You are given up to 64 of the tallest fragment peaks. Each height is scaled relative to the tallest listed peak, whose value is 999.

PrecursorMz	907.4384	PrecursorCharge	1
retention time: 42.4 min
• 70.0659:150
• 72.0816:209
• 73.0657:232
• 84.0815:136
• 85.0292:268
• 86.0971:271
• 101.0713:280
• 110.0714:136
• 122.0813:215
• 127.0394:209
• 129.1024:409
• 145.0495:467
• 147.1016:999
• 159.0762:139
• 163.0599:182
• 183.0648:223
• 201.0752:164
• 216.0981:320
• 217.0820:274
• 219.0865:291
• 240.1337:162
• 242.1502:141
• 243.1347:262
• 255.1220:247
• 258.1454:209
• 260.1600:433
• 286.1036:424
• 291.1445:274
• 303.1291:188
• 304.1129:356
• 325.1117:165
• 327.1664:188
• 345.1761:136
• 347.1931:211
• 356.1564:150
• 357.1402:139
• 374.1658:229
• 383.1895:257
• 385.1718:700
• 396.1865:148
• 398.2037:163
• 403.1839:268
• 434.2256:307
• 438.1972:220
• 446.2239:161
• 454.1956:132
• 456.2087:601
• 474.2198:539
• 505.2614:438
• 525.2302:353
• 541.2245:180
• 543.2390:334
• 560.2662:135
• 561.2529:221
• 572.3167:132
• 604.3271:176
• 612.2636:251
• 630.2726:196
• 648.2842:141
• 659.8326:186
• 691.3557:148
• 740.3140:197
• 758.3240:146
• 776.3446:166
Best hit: SESVASSQL
Estimated confidence: 99%
Modifications: none; Molecular formula: C36H62N10O17; Backbone bonds with an ion: 7 of 8; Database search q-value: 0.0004; Measured neutral mass: 906.431 Da
Peak annotations: 72.0816 [imm V], 86.0971 [imm L/I], 101.0713 [imm Q], 217.0820 [b2], 240.1337 [SVA-H2O internal], 242.1502 [y2-H2O], 258.1454 [SVA internal], 260.1600 [y2], 303.1291 [SSQ internal], 304.1129 [b3], 345.1761 [SVAS internal], 347.1931 [y3], 374.1658 [ASSQ internal], 385.1718 [b4-H2O], 403.1839 [b4], 434.2256 [y4], 446.2239 [a5], 456.2087 [b5-H2O], 474.2198 [b5], 505.2614 [y5], 543.2390 [b6-H2O], 561.2529 [b6], 604.3271 [y6], 630.2726 [b7-H2O], 648.2842 [b7], 691.3557 [y7], 758.3240 [b8-H2O], 776.3446 [b8]

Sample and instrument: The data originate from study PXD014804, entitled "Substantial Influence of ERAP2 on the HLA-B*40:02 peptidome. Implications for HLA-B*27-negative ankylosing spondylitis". The sample derives from Homo sapiens. The sample: strain: HMy2.C1R transfected with HLA-B*40:02; material: B lymphoblastoid cells; extract: HLA class I-bound peptides (W6/32 immunoaffinity, acid elution). Digestion enzyme: none used. The instrument was Q Exactive, and the fragmentation method was HCD.